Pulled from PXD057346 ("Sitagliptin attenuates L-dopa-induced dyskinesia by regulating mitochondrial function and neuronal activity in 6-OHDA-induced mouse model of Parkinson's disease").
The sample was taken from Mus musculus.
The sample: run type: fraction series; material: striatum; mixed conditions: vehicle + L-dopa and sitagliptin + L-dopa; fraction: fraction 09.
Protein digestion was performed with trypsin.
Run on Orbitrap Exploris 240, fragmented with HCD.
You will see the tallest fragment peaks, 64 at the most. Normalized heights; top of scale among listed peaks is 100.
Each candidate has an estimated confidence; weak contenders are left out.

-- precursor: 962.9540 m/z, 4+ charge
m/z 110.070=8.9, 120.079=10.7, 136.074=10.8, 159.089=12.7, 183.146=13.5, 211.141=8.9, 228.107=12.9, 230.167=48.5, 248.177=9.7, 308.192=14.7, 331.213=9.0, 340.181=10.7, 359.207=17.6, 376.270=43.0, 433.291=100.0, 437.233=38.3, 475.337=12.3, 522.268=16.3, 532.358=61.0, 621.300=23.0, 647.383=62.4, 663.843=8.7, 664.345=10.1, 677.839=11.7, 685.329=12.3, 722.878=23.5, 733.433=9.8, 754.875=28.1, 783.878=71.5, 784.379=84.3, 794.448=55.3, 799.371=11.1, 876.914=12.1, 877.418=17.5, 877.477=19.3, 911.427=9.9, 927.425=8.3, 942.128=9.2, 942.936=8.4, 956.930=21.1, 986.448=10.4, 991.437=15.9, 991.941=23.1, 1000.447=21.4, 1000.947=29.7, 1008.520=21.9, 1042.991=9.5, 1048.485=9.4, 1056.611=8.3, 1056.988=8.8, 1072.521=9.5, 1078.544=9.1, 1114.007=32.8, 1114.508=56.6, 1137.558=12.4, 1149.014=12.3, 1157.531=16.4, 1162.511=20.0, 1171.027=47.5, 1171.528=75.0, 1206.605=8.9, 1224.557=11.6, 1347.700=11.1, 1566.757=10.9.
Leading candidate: (+229.16)-EYYNQTGRIPDWC(+57.02)SLNNPPLEM(+15.99)MFDVGK(+229.16) (confidence 0.60); alternatively (+229.16)-EYYNQTGRIPDWC(+57.02)SLNNPPLEMM(+15.99)FDVGK(+229.16) (confidence 0.40)
Too few site-determining ions to place the modification firmly.
Protein: Actin-related protein 10 (Actr10, Q9QZB7) | Protein's organism: Mus musculus | Precursor neutral mass: 3847.787 Da
What each peak is for the leading candidate: y1 (376.270), y2 (433.291), y3 (532.358), y4 (647.383), y5 (794.448), y7 (1072.521), y11 2+ (754.875), b1 (359.207), b2 (522.268), b3 (685.329), b4 (799.371), b5 (927.425), b8 2+ (621.300), b9 2+ (677.839), b11 (1566.757), b11 2+ (783.878), b12 2+ (876.914), b13 2+ (956.930), b14 2+ (1000.447), b15 2+ (1056.988), b16 2+ (1114.007), b17 2+ (1171.027), y7-CH4SO (1008.520), y8-CH4SO (1137.558), y10-CH4SO (1347.700), y11-CH4SO 2+ (722.878), b8-NH3 (1224.557), b14-H2O 2+ (991.437), b14-NH3 2+ (991.941), b17-NH3 2+ (1162.511), a1 (331.213), int IP-CO (183.146), int IP (211.141), int PPL (308.192), int PLE (340.181), int PPLE (437.233), imm(F) (120.079), imm(Y) (136.074), imm(W) (159.089), intact tag (230.167), b11 2+ iso1 (784.379), b12 2+ iso1 (877.418), b14 2+ iso1 (1000.947), b16 2+ iso1 (1114.508), b17 2+ iso1 (1171.528)